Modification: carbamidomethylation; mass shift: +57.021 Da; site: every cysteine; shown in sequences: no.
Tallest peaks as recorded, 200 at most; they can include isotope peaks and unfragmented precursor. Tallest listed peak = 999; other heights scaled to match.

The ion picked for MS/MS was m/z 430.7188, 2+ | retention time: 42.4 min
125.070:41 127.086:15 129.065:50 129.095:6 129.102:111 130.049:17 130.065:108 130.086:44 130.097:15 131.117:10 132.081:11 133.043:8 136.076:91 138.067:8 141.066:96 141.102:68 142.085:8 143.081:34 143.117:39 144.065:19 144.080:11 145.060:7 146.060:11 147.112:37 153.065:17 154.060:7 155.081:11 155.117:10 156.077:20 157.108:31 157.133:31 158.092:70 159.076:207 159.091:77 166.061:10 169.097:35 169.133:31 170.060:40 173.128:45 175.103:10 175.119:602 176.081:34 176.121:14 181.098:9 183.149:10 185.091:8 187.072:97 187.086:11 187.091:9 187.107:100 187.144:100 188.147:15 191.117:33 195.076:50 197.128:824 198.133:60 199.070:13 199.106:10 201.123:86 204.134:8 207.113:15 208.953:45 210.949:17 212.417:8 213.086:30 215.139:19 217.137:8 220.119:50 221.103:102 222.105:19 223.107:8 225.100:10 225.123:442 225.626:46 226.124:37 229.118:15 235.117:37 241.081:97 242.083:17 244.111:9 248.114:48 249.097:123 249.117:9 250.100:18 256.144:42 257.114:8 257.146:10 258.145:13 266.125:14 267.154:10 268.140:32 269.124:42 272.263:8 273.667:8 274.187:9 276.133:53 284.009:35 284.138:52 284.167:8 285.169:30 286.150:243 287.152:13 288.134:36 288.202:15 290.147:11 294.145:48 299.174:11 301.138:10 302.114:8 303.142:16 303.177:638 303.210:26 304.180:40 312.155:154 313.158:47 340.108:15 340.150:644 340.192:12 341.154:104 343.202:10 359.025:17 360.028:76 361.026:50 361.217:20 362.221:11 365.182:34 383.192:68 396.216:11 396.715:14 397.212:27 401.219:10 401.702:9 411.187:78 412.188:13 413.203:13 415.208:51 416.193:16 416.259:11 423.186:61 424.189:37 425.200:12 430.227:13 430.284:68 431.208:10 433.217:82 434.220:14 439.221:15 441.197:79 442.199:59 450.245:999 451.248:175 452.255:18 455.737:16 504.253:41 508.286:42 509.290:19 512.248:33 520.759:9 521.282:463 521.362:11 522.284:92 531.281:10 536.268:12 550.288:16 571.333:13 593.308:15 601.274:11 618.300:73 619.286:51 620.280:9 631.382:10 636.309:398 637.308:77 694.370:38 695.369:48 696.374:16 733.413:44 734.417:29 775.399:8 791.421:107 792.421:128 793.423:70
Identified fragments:
  175.119 y1 +R
  303.177 y2 +Q
  450.245 y3 +F
  521.282 y4 +A
  636.309 y5 +D
  225.123 b2 +[-17.0265]-QL
  340.150 b3 +D
  411.187 b4 +A
  157.108 y1-H2O
  158.092 y1-NH3
  285.169 y2-H2O
  286.150 y2-NH3
  433.217 y3-NH3
  504.253 y4-NH3
  618.300 y5-H2O
  619.286 y5-NH3
  207.113 b2-H2O
  197.128 a2
  312.155 a3
  383.192 a4
  159.076 int DA-CO
  187.072 int DA
  201.123 int LD-CO
  229.118 int LD
  276.133 int FQ
  176.121 y1 iso1
  198.133 a2 iso1
  226.124 b2 iso1
  287.152 y2-NH3 iso1
  304.180 y2 iso1
  313.158 a3 iso1
  341.154 b3 iso1
  412.188 b4 iso1
  434.220 y3-NH3 iso1
  451.248 y3 iso1
  452.255 y3 iso2
  522.284 y4 iso1
  637.308 y5 iso1
Top hit: [-17.0265]-QLDAFQR
Confidence: very high
Competing matches: none
Modified residues: cyclisation to pyroglutamate on the N-terminus | Molecular formula: C38H57N11O12 | Monoisotopic mass: 859.4188 Da | Bonds covered: 5 of 6 | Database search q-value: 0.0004 | Source protein: Filensin (BFSP1, Q12934) | Position in protein: 71-77 | Species: Homo sapiens

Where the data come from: The biological material was derived from Homo sapiens. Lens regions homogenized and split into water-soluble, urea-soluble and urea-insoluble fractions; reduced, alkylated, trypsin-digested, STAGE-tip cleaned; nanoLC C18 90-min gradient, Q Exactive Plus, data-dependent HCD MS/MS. The sample: material: lens fiber cells; extract: urea-insoluble fraction; lens region: cortex. Digestion of the proteins employed trypsin. Fragmentation was carried out by HCD.